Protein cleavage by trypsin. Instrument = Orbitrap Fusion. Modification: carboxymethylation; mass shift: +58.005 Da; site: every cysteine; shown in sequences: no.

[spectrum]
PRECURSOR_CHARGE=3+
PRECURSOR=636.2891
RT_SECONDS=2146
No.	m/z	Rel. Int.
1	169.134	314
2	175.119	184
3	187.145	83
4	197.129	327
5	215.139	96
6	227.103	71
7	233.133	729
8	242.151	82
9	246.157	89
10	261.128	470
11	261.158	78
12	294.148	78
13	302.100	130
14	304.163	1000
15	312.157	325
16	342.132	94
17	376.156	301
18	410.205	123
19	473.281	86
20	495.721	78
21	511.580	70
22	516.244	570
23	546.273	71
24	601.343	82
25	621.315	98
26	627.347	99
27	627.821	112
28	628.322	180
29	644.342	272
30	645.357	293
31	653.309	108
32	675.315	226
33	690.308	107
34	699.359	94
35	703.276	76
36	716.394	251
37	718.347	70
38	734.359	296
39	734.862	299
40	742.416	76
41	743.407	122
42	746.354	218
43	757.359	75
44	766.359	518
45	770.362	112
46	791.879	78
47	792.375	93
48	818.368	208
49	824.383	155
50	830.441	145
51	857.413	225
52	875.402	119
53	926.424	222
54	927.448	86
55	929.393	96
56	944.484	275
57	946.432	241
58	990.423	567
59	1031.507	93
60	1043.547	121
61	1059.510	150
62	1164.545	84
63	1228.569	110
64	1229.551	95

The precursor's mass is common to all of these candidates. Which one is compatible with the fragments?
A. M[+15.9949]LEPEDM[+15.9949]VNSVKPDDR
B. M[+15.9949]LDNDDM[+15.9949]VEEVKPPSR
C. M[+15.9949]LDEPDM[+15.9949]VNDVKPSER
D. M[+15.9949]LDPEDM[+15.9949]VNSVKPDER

D: M[+15.9949]LDPEDM[+15.9949]VNSVKPDER. Matched fragment ions of the b and y series: 2 for A, 4 for B, 9 for C and 12 for D.

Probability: 0.99
Peaks accounted for: 175.119: y1, 197.129: b2-CH4SO, 227.103: internal PE, 233.133: a2, 261.128: b2, 304.163: y2, 312.157: b3-CH4SO, 342.132: internal DPE, 376.156: b3, 516.244: y4, 621.315: y11-CH4SO^2+, 644.342: y5, 653.309: y11^2+, 734.359: y13-CH4SO^2+, 734.862: y13-CH4SO^2+ 13C, 743.407: y6, 757.359: y13-H2O^2+, 766.359: y13^2+, 830.441: y7, 944.484: y8, 1043.547: y9